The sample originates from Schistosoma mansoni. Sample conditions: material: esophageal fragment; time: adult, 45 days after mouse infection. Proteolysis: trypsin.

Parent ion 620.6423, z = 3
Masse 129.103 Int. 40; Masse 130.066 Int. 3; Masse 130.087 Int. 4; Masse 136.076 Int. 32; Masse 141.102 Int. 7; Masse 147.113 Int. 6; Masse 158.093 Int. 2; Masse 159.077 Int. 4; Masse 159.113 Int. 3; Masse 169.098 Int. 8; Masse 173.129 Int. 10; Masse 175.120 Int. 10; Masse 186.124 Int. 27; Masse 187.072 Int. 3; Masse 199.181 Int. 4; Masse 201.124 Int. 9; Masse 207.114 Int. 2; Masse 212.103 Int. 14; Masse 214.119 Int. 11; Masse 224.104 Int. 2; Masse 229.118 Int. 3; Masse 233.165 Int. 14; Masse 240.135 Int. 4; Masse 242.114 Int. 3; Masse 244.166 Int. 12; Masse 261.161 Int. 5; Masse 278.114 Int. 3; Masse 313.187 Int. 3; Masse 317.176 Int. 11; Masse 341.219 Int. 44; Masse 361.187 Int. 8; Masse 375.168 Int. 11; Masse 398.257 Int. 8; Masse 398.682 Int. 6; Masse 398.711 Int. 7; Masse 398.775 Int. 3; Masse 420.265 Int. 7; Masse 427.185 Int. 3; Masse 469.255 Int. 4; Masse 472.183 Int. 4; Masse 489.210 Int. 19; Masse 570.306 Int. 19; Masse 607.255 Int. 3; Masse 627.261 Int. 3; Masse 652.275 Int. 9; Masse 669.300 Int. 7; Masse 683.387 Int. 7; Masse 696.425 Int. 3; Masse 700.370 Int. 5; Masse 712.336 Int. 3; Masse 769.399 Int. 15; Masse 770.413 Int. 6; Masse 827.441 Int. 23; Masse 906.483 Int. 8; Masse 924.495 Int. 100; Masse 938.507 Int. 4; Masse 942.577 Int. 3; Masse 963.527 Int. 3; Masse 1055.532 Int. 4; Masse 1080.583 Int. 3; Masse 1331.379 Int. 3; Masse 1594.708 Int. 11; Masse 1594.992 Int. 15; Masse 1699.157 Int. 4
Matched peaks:
mz,ion
175.120,y1
469.255,y3
570.306,y4
683.387,y5
770.413,y6
827.441,y7
924.495,y8
158.093,y1-NH3
906.483,y8-H2O
129.103,a2
224.104,PGS-H2O internal
242.114,PGS internal
375.168,PNY internal
489.210,PNYN internal
652.275,PNYNY internal
136.076,immonium Y
Match: GVPNYNYQPGSLTFFR
How sure: fairly high, 90%
Formula: C87H122N22O24
Calculated mass: 1858.9002 Da
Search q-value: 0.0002
Species: Schistosoma mansoni
Neutral mass: 1858.905 Da
Stretches of unproven order: G1-Q8